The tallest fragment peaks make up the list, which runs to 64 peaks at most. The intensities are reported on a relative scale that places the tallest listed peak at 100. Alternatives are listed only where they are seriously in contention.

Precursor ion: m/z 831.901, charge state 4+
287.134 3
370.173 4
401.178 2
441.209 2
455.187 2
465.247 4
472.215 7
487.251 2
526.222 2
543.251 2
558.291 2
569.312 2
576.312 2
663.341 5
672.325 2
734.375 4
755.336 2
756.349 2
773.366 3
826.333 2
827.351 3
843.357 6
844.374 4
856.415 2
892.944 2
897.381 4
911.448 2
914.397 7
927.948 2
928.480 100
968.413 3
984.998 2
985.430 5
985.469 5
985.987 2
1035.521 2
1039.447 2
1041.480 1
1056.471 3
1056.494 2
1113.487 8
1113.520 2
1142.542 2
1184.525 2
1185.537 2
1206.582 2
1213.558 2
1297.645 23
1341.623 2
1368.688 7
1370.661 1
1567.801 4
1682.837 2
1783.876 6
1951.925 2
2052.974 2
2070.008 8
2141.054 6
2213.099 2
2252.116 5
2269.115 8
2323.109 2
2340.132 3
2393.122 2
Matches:
1. SAQNAADNAAAAGAATNATDAKAPSGQPPASSVTNR - 99%
PTMs: none
Formula: C133H218N46O54
Matched intensity: 81%
Cleavages seen: 21 of 35
From protein: Response regulatory domain-containing protein (SMACR_06822, A0A8S8ZIA0)
Precursor neutral mass: 3323.575 Da
Order not shown by the fragments: S1-Q3, D7-A9, N17-A18, A21-K22, P24-Q27, S32-R36
Explained peaks: y9+ (928.48) | y13+ (1297.65) | y21+ (2070.01) | b13+ (1113.49) | y24+ (2269.12) | b10+ (914.40) | y14+ (1368.69) | b5+ (472.22) | b9+ (843.36) | y22+ (2141.05) | y18+ (1783.88) | y6+ (663.34) | b11+ (985.43) | y24-NH3+ (2252.12) | y16+ (1567.80) | int PSGQ (370.17) | y7+ (734.38) | y25+ (2340.13) | b12+ (1056.47) | b11-NH3+ (968.41) | b3+ (287.13) | y25-NH3+ (2323.11) | b4+ (401.18) | b5-NH3+ (455.19) | b9-NH3+ (826.33) | b6+ (543.25) | b6-NH3+ (526.22) | y9-NH3+ (911.45) | y21-NH3+ (2052.97) | y20-NH3+ (1951.93) | y5+ (576.31) | b14+ 13C (1185.54) | b14+ (1184.53) | y17+ (1682.84) | y21++ (1035.52) | y20++ (985.00) | y5-H2O+ (558.29) | b12-NH3+ (1039.45)

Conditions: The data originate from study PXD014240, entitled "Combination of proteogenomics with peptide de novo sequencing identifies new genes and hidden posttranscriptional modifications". Material from Sordaria macrospora was analysed. Experimental condition: strain: R19027 (wild type); genotype: wild type; genome: PRJNA391581; material: mycelium; time: 7 days; medium: BMM liquid medium; method: trypsin digestion, pH 8. Digestion: trypsin.